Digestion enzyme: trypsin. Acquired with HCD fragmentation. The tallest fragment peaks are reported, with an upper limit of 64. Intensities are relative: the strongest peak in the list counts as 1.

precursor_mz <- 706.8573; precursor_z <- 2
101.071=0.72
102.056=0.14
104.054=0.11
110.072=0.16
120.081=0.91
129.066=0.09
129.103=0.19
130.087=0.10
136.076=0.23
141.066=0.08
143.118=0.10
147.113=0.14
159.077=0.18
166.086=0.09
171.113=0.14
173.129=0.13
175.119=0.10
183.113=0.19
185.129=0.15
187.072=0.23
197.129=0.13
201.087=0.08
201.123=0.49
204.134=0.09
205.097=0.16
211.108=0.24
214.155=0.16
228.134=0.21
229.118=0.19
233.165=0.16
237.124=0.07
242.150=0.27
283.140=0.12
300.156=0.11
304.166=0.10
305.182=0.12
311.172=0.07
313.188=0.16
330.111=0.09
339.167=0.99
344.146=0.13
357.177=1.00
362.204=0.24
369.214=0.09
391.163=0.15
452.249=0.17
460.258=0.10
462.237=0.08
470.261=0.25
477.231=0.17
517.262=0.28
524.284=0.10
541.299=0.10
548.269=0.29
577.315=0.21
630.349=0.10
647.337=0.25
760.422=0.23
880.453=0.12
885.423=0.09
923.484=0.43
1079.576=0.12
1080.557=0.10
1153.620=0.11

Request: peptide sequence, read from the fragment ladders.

The precursor at m/z 706.8573 with charge 2+ has a neutral mass of 1411.700 Da.

Stepping through the y ions from the C-terminus, beginning from water plus a proton (19.018):
y1 147.113: +128.095 = K
y2 204.134: +57.021 = G
y3 305.182: +101.048 = T
y4 362.204: +57.022 = G
y5 477.231: +115.027 = D
y6 548.269: +71.038 = A
y7 647.337: +99.068 = V
y8 760.422: +113.085 = L/I
y9 923.484: +163.062 = Y
y(n) 1079.576: +156.092 = a gap consistent with R, or G + V
Subtract the last y ion from the whole peptide (MH+): 333.13 = a gap consistent with F + W, or M(+15.99) + W

b series, N-terminal end first, starting from the mass of a proton (1.007):
b(n) 187.072: +186.065 = a gap consistent with W, or A + D, or E + G
b(n) 391.163: +204.091 = a gap consistent with F + G

From b 187.072, y 1079.576 and the neutral mass: 147.07 = F
From b 391.163, y 1079.576 and the neutral mass: 57.02 = G
From b 391.163, y 923.484 and the neutral mass: 99.07 = V

Result: <gap 186.065>FGVYLVADGTGK, incomplete where a mass is shown. Any L could be I.

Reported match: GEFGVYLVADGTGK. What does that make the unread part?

Gap 186.065 -> GE (186.064)
Its calculated mass is 1411.698 Da, and the precursor gives 1411.700.

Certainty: 99%
Peak labels:
- immonium F, 120.08
- y9+, 923.48
- y6+, 548.27
- y7+, 647.34
- y4+, 362.20
- b2+, 187.07
- y8+, 760.42
- immonium Y, 136.08
- y1-H2O+, 129.10
- a2+, 159.08
- y5+, 477.23
- b4+, 391.16
- y1+, 147.11
- immonium E, 102.06
- y3+, 305.18
- y11+, 1079.58
- y1-NH3+, 130.09
- internal FGV, 304.17
- y2+, 204.13